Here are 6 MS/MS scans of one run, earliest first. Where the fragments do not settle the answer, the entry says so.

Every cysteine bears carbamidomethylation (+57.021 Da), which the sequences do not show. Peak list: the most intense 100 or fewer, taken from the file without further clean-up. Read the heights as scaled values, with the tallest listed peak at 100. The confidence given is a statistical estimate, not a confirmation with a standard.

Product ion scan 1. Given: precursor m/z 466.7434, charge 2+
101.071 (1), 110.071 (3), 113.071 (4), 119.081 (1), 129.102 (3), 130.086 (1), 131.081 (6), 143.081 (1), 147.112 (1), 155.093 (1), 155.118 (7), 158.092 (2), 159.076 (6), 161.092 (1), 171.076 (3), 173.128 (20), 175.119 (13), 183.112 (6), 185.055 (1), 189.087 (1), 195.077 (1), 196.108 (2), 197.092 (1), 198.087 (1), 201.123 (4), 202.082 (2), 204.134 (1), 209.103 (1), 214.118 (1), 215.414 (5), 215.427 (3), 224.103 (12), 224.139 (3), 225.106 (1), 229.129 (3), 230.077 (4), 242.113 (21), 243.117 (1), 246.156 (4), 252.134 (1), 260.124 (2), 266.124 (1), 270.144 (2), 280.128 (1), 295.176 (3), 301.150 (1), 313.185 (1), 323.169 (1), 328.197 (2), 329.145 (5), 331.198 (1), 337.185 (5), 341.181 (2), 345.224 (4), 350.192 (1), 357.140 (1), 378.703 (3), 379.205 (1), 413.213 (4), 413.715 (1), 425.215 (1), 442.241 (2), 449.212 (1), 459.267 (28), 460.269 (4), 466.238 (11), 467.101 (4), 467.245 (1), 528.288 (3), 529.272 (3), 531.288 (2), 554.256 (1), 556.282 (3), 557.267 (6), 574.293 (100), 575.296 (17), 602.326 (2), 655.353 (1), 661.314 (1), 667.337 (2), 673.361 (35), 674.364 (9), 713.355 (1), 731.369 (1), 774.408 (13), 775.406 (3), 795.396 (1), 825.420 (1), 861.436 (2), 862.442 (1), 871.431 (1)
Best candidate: ASTVN(+0.98)NVAR
Assignment confidence: high, 99%
Modifications: deamidation on N5 | Cleavages seen: 8 of 8 | Measured neutral mass: 931.472 Da
What each peak is:
a2+	131.08
y1-NH3+	158.09
b2+	159.08
ST-CO internal	161.09
ST-H2O internal	171.08
TV-CO internal	173.13
y1+	175.12
TV-H2O internal	183.11
ST internal	189.09
TV internal	201.12
N(+0.98)N-CO internal	202.08
NV internal	214.12
y2-NH3+	229.13
N(+0.98)N internal	230.08
b3-H2O+	242.11
b3-H2O+ isotope	243.12
y2+	246.16
b3+	260.12
y3-NH3+	328.20
VN(+0.98)N internal	329.15
y6++	337.19
b4-H2O+	341.18
y3+	345.22
y7-H2O++	378.70
y7-H2O++ isotope	379.21
y4-NH3+	442.24
y4+	459.27
y4+ isotope	460.27
y5-NH3+	557.27
y5+	574.29
y5+ isotope	575.30
y6+	673.36
y6+ isotope	674.36
y7+	774.41
y7+ isotope	775.41
y8+	861.44
y8+ isotope	862.44

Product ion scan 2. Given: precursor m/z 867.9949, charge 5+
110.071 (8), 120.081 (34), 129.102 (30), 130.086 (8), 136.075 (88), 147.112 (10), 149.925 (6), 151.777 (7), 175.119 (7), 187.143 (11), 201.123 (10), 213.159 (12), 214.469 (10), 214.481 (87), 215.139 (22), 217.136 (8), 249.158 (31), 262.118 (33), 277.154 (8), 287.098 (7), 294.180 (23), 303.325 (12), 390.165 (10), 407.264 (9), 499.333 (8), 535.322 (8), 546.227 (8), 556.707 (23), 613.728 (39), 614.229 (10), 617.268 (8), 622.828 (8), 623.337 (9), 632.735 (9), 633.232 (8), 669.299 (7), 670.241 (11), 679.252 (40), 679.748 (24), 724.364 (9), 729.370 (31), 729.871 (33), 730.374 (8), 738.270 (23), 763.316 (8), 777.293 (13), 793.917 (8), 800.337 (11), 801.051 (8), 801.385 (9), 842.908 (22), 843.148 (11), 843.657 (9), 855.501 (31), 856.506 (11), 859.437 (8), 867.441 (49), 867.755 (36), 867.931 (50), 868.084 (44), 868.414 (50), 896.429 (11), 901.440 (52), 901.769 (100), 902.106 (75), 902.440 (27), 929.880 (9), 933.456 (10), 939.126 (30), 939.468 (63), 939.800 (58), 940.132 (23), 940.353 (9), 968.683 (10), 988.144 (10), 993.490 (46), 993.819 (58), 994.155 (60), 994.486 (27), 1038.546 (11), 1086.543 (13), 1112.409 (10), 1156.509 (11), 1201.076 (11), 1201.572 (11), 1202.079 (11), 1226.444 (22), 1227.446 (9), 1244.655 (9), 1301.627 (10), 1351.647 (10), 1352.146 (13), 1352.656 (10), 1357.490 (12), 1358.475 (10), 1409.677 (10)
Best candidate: TSGHYACYGDNMYLTTVDDHEYGVKPMNCIGHIQIFK at M+1
Assignment confidence: fairly high, 90%
Modifications: only the fixed ones | Cleavages seen: 16 of 36 | Measured neutral mass: 4334.938 Da (M+1 peak)
What each peak is:
Imm-H	110.07
Imm-F	120.08
y1-H2O+	129.10
y1-NH3+	130.09
Imm-Y	136.08
y1+	147.11
LT-CO internal	187.14
TV internal	201.12
LT internal	215.14
y2-NH3+	277.15
GDN internal	287.10
y2+	294.18
y3+	407.26
y4+	535.32
b5+	546.23
b10++	556.71
b11++	613.73
b11++ isotope	614.23
b6+	617.27
b12-H2O++	670.24
b12++	679.25
b12++ isotope	679.75
y18+++	724.36
y12++	729.37
y12++ isotope	729.87
y12++ 2nd isotope	730.37
b7+	777.29
y20+++	801.05
y20+++ isotope	801.39
y23+++	901.44
y23+++ isotope	901.77
y23+++ 2nd isotope	902.11
y23+++ 3rd isotope	902.44
y24+++	939.13
y24+++ isotope	939.47
y24+++ 2nd isotope	939.80
y24+++ 3rd isotope	940.13
b8+	940.35
y25+++	993.49
y25+++ isotope	993.82
y25+++ 2nd isotope	994.16
y25+++ 3rd isotope	994.49
b10+	1112.41
y20++	1201.08
y20++ isotope	1201.57
y20++ 2nd isotope	1202.08
b11+	1226.44
b11+ isotope	1227.45
y23++	1351.65
y23++ isotope	1352.15
y23++ 2nd isotope	1352.66
b12+	1357.49

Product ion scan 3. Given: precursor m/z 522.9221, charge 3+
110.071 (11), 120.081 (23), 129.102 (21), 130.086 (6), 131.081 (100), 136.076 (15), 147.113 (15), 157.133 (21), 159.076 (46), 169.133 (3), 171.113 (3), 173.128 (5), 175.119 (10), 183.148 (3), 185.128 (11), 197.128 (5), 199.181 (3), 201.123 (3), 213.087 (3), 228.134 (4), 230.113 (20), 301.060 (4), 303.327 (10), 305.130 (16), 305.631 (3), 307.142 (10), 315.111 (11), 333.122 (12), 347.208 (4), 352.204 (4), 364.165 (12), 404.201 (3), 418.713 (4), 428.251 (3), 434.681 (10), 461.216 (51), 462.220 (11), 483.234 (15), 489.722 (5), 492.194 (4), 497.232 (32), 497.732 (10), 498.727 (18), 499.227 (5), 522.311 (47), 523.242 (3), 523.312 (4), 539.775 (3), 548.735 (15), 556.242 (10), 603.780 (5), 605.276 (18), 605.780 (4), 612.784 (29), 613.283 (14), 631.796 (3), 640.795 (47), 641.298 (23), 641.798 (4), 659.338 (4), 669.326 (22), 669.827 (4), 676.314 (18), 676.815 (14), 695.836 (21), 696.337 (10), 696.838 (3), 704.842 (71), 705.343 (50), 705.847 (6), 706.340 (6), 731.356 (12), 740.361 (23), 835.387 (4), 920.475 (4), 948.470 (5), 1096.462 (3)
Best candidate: SAAILDLAAEIPGCK with a calcium ion in place of two protons (+37.947 Da) (unlocalised)
Assignment confidence: fairly high, 90%
Measured neutral mass: 1565.744 Da
What each peak is:
y1-H2O+	129.10
y1-NH3+	130.09
a2+	131.08
y1+	147.11
AI-CO internal	157.13
b2+	159.08
AI internal	185.13
b3+	230.11
y2+	307.14
PGC internal	315.11
y3+	364.17
y4+	461.22
y4+ isotope	462.22
y9-H2O++	489.72
y9++	498.73
y9++ isotope	499.23
y10++	556.24
y11-H2O++	603.78
y11++	612.78
y11++ isotope	613.28
y12++	669.33
y12++ isotope	669.83
y13-H2O++	695.84
y13-H2O++ isotope	696.34
y13-H2O++ 2nd isotope	696.84
y13++	704.84
y13++ isotope	705.34
y13++ 2nd isotope	705.85
y14-H2O++	731.36
y14++	740.36

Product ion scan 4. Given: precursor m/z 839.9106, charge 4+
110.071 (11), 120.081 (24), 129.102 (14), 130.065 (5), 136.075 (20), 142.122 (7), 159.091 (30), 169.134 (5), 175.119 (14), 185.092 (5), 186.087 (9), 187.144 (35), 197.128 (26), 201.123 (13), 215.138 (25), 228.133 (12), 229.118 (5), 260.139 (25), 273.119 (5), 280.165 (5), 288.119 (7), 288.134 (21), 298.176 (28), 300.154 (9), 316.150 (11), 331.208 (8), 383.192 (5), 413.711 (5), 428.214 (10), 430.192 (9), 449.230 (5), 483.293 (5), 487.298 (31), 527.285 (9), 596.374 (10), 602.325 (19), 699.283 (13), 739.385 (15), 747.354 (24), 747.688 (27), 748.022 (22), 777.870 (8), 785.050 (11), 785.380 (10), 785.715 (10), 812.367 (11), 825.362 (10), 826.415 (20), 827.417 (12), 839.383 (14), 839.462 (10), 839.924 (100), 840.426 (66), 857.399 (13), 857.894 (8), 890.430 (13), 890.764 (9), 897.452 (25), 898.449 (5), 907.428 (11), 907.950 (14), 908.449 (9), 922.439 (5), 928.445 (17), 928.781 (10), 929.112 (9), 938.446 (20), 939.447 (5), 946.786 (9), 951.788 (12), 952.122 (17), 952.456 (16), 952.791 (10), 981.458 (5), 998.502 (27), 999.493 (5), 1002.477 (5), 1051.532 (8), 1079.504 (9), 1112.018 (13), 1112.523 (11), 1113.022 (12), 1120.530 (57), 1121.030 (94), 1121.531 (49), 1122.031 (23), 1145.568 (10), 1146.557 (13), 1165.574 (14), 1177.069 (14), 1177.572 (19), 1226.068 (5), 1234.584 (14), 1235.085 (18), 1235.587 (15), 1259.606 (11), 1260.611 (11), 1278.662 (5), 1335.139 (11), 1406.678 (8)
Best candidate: LTAWAESLELPSDKVCFFNFTASHDGVGVR at M+3
Assignment confidence: fairly high, 85%
Other contenders: LTAWAESLELPSDKVCFFN(+0.98)FTASHDGVGVR at M+2 [very low, 15%]
The extra dalton could be deamidation or an isotope peak.
Modifications: only the fixed ones | Cleavages seen: 15 of 29 | Measured neutral mass: 3355.613 Da (M+3 peak)
What each peak is (first sequence):
Imm-H	110.07
Imm-F	120.08
Imm-W	159.09
y1+	175.12
PS internal	185.09
a2+	187.14
b2-H2O+	197.13
SL internal	201.12
b2+	215.14
LPS-H2O internal	280.17
AES internal	288.12
LPS internal	298.18
y3+	331.21
y8++	413.71
PSDK internal	428.21
y9++	449.23
y5+	487.30
PSDKV internal	527.29
y6+	602.33
y7+	739.39
y20+++	747.35
y20+++ isotope	747.69
y20+++ 2nd isotope	748.02
y21+++	785.05
y21+++ isotope	785.38
y21+++ 2nd isotope	785.72
y8+	826.42
y8+ isotope	827.42
y15++	857.40
y15++ isotope	857.89
y9+	897.45
y9+ isotope	898.45
y10+	998.50
y20-NH3++	1112.02
y20-NH3++ isotope	1112.52
y20-NH3++ 2nd isotope	1113.02
y20++	1120.53
y20++ isotope	1121.03
y20++ 2nd isotope	1121.53
y20++ 3rd isotope	1122.03
y11+	1145.57
y21++	1177.07
y21++ isotope	1177.57
y12+	1259.61
y12+ isotope	1260.61
y13+	1406.68

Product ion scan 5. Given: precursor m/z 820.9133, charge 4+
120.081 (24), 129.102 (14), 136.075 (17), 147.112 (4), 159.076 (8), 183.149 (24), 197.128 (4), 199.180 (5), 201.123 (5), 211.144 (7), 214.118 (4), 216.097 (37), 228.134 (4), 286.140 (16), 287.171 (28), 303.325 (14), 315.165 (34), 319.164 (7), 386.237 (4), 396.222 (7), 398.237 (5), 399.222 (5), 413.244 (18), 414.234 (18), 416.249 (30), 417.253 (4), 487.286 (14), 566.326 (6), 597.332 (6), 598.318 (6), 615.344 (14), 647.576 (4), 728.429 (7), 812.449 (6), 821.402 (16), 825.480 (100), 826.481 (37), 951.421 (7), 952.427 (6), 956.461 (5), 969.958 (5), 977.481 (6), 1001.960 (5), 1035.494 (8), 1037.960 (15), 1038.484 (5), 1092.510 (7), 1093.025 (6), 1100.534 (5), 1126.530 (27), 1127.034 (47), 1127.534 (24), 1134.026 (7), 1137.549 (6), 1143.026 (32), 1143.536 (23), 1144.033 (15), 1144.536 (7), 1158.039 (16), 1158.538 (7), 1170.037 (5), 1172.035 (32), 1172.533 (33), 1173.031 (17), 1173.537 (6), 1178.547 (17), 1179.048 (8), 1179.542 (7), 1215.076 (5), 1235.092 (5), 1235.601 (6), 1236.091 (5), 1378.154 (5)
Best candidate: TGGVVIGDIIAPIFFNTAEDGGCIPIQAPTAK with a potassium ion in place of a proton (+37.956 Da) (unlocalised)
Assignment confidence: low, 40%
Other contenders: something unlisted [low, 60%]
Measured neutral mass: 3279.624 Da
What each peak is:
Imm-F	120.08
y1-H2O+	129.10
y1+	147.11
b2+	159.08
PI-CO internal	183.15
y2-NH3+	201.12
PI internal	211.14
GGV internal	214.12
b3+	216.10
IGD internal	286.14
a4+	287.17
b4+	315.17
a5+	386.24
b5-H2O+	396.22
y4-H2O+	398.24
y4-NH3+	399.22
y8++	413.24
b5+	414.23
y4+	416.25
y4+ isotope	417.25
y5+	487.29
b7-H2O+	566.33
y6-H2O+	597.33
y6-NH3+	598.32
y6+	615.34
y7+	728.43
b9+	812.45
y8+	825.48
y8+ isotope	826.48
y19++	1037.96
y21-H2O++	1134.03
y21++	1143.03
y21++ isotope	1143.54
y21++ 2nd isotope	1144.03
y21++ 3rd isotope	1144.54
y22-NH3++	1170.04
y22++	1178.55
y22++ isotope	1179.05
y22++ 2nd isotope	1179.54
y23++	1235.09
y23++ isotope	1235.60

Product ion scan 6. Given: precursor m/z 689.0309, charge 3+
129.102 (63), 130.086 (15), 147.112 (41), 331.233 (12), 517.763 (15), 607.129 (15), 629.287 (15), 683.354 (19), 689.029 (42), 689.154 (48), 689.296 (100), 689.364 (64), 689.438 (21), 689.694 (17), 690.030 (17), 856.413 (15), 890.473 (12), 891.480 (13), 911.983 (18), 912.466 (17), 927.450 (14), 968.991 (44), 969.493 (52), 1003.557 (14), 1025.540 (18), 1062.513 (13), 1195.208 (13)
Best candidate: KDANEALNAILDTITEALK with a sodium ion in place of a proton (+21.982 Da); the site is not settled
Assignment confidence: low, 40%
Other contenders: something unlisted [low, 60%]
Measured neutral mass: 2064.071 Da
What each peak is:
y1-H2O+	129.10
y1-NH3+	130.09
y1+	147.11
y3+	331.23
b6+	629.29
prec-NH3+++	683.35
prec+++	689.03
prec+++ isotope	689.36
prec+++ 2nd isotope	689.69
prec+++ 3rd isotope	690.03
b8+	856.41
y8+	912.47
b9+	927.45
y18++	968.99
y18++ isotope	969.49
y9+	1025.54

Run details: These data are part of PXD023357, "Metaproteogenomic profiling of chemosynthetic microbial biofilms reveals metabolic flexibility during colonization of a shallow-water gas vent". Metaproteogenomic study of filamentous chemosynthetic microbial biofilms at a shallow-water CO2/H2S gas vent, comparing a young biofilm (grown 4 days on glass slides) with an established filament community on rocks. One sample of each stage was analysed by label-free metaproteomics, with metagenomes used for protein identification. Recorded for this sample: organism: microbial mat metagenome (Epsilon- and Gammaproteobacteria); material: filamentous microbial biofilm; setting: shallow-water marine gas vent, about 3 m depth; extract: total protein, Laemmli buffer and urea, in-gel trypsin digest; method: label-free nanoLC-MS/MS, C18, Q Exactive HF, data-dependent acquisition. Digestion enzyme: trypsin.